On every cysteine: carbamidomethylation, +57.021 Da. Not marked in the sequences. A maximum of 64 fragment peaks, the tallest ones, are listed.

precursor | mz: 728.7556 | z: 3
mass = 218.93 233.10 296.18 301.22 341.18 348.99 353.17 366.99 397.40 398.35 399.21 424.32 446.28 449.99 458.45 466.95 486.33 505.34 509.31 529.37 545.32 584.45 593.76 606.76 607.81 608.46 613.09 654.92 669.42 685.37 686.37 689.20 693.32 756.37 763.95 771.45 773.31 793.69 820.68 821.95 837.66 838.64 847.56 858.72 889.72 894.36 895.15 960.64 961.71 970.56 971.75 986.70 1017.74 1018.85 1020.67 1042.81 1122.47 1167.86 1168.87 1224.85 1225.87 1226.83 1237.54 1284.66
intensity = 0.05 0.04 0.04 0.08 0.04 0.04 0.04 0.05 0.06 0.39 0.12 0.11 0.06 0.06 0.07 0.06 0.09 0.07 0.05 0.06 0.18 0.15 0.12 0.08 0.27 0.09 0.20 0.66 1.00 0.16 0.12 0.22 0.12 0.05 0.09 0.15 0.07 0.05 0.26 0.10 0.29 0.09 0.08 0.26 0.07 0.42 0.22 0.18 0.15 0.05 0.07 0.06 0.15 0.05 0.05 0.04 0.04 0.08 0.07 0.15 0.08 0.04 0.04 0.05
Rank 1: NLGHIAQIIGPVLDVVFPPGK, almost certain, 99%
Modified residues: none | Mass error: -0.8 ppm | Bond coverage: 9 of 20 | Measured neutral mass: 2183.245 Da
Marked peaks:
ion	m/z
y3	301.22
y4	398.35
y4 M+1	399.21
b8++	424.32
y9++	486.33
y5	545.32
y11++	584.45
b12++	607.81
y12++	613.09
b13-H2O++	654.92
y13++	669.42
b15++	771.45
b16++	820.68
b8	847.56
y8	858.72
b17++	894.36
b9	960.64
y9	971.75
b10	1017.74
b10 M+1	1018.85
y11	1167.86
y11 M+1	1168.87
y12	1224.85
y12 M+1	1225.87

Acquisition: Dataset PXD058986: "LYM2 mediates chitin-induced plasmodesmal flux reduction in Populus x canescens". The origin of the sample is Populus tremula x Populus alba. Sample conditions: strain: INRA 717-1B4; material: leaf; extract: chitin bead affinity pull-down, SDS-PAGE gel slice in-gel tryptic digest. Peptides were produced with trypsin as the protease. MS instrument: LTQ Orbitrap Velos. Fragments were measured at unit resolution, so match them within 0.5 m/z.